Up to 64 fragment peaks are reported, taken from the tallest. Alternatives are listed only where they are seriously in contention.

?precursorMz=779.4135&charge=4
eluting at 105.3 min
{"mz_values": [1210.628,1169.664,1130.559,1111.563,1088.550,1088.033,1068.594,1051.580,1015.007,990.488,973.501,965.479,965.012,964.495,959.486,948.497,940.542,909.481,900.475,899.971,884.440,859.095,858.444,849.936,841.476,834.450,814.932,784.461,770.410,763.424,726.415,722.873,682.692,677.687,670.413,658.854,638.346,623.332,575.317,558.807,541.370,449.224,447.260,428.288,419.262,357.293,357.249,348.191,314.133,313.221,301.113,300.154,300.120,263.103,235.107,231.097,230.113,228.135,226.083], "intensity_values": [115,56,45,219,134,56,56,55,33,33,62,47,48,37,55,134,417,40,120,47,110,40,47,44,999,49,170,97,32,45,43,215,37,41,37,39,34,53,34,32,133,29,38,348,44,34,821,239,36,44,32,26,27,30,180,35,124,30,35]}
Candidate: AKLDANLKDFEAQLASTETQVGNELAPLK
Confidence in the match: confident
Other possibilities: none found
Chemical formula: C136H224N36O47; Monoisotopic mass: 3113.6245 Da; Precursor mass error: +0.1 ppm; Share of listed intensity explained: 72%; Neutral mass: 3113.625 Da; Order taken from the database: A1-L3, D4-L7, K8-F10, L14-A15, T17-E18, P27-K29
Explained peaks:
y3	357.249
y4	428.288
y5	541.370
y6	670.413
y7	784.461
y8	841.476
y9	940.542
y10	1068.594
y11	1169.664
y17 2+	899.971
b3	313.221
b7	726.415
b10 2+	558.807
b11 2+	623.332
b12 2+	658.854
b13 2+	722.873
b15 2+	814.932
b16 2+	858.444
b18 2+	973.501
b20 2+	1088.033
y10-NH3	1051.580
b14-H2O 2+	770.410
b16-NH3 2+	849.936
b17-NH3 2+	900.475
b18-H2O 2+	964.495
b19-H2O 2+	1015.007
internal NL	228.135
internal TQ	230.113
internal TE	231.097
internal DF-CO	235.107
internal DF	263.103
internal LDA	300.154
internal DAN	301.113

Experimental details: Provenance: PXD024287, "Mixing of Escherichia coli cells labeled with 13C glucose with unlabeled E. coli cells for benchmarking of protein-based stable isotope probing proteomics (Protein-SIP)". Sample from Escherichia coli. The digesting enzyme was trypsin. Instrument: Q Exactive Plus (fragmentation by HCD).